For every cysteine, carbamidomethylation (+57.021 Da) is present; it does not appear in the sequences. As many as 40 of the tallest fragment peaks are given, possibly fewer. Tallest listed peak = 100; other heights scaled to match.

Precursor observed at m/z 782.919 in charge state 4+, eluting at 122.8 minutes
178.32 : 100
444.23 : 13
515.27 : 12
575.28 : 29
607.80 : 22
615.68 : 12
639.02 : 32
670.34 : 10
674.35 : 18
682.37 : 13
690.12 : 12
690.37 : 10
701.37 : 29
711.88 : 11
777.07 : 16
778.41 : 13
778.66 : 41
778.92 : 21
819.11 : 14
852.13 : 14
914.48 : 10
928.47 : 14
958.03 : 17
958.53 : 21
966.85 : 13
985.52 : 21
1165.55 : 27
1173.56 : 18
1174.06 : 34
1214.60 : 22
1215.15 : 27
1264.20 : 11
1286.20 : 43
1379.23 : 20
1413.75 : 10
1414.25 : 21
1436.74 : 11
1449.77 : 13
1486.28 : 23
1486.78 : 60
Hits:
1) TGGAFLHHGVLVLGNLTVGAPVDTQVDADVR	90%
Modified residues: none | Formula: C138H222N40O43 | Intensity explained: 62% | Bond coverage: 9 of 30 | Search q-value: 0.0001 | Residues whose order the peaks leave open: T1-A4, F5-H7, H8-A20, P21-Q25
Annotation:
178.32 : 100 unassigned
444.23 : 13 z4
515.27 : 12 unassigned
575.28 : 29 y5
607.80 : 22 y11++
615.68 : 12 unassigned
639.02 : 32 b20+++
670.34 : 10 unassigned
674.35 : 18 y6
682.37 : 13 unassigned
690.12 : 12 unassigned
690.37 : 10 unassigned
701.37 : 29 c7
711.88 : 11 unassigned
777.07 : 16 unassigned
778.41 : 13 precursor-H2O++++
778.66 : 41 precursor-NH3++++
778.92 : 21 precursor-NH3++++ isotope
819.11 : 14 b25+++
852.13 : 14 b26+++
914.48 : 10 unassigned
928.47 : 14 unassigned
958.03 : 17 b20++
958.53 : 21 b20++ isotope
966.85 : 13 unassigned
985.52 : 21 b30+++
1165.55 : 27 unassigned
1173.56 : 18 unassigned
1174.06 : 34 unassigned
1214.60 : 22 y11
1215.15 : 27 z24++
1264.20 : 11 unassigned
1286.20 : 43 c26++
1379.23 : 20 c28++
1413.75 : 10 z27++
1414.25 : 21 z27++ isotope
1436.74 : 11 c29++
1449.77 : 13 unassigned
1486.28 : 23 c30++
1486.78 : 60 c30++ isotope

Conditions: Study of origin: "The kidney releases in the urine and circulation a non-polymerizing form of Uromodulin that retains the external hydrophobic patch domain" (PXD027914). Recorded for this sample: organism: Homo sapiens; method: Orbitrap Fusion Lumos, trypsin digest, EThcD. The proteins had been digested by trypsin. Fragment ions were generated by EThcD.